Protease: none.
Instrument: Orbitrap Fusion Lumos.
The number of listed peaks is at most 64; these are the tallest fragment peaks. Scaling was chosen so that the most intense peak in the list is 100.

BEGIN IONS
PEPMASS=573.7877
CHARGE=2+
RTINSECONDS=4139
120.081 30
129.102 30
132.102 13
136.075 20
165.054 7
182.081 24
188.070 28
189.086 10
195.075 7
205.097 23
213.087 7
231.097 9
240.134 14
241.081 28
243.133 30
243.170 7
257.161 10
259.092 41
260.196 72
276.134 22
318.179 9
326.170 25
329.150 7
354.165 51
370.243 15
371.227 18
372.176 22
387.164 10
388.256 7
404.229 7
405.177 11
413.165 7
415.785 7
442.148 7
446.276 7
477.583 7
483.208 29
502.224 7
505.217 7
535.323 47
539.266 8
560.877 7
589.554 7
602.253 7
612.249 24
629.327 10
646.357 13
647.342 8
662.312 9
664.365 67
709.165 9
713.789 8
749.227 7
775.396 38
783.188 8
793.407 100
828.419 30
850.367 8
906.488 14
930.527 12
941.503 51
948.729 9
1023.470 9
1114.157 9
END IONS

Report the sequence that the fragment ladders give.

Precursor record: m/z 573.7877 | charge 2+ | neutral mass 1145.561 Da.

Take water plus a proton (19.018) as the start and read the y series from the C-terminus:
y1 132.102: +113.084 = L/I
y2 260.196: +128.094 = K
y3 388.256: +128.060 = Q
y4 535.323: +147.067 = F
y5 664.365: +129.042 = E
y6 793.407: +129.042 = E
y7 906.488: +113.081 = L/I
The whole peptide (MH+) lies 240.08 above the last y ion, matching a gap that may be C + H (this step gives no order)

Beginning at a proton (1.007), read the b ions from the N-terminus:
b2 241.081: +240.074 = a gap that may be C + H (this step gives no order)
b3 354.165: +113.084 = L/I
b4 483.208: +129.043 = E
b5 612.249: +129.041 = E

From these steps alone: {240.074}LEEFQKL. Leu and Ile weigh the same, so both are written L.

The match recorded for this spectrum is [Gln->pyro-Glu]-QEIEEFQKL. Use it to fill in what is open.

[Gln->pyro-Glu]-QE accounts for the 240.074 gap (calc. 240.075).
Whole peptide: calculated 1145.560 Da, measured 1145.561.

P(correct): 0.99
Explained peaks: imm. F at 120.081 | y1 at 132.102 | a2 at 213.087 | int(EE-CO) at 231.097 | b2 at 241.081 | int(EI) at 243.133 | y2-NH3 at 243.170 | int(QK) at 257.161 | int(EE) at 259.092 | y2 at 260.196 | int(FQ) at 276.134 | a3 at 326.170 | b3 at 354.165 | y3-H2O at 370.243 | y3-NH3 at 371.227 | int(EIE) at 372.176 | int(EFQ-H2O) at 387.164 | y3 at 388.256 | int(FQK) at 404.229 | int(EFQ) at 405.177 | b4 at 483.208 | y4 at 535.323 | b5 at 612.249 | y5-H2O at 646.357 | y5-NH3 at 647.342 | y5 at 664.365 | y6-H2O at 775.396 | y6 at 793.407 | y7 at 906.488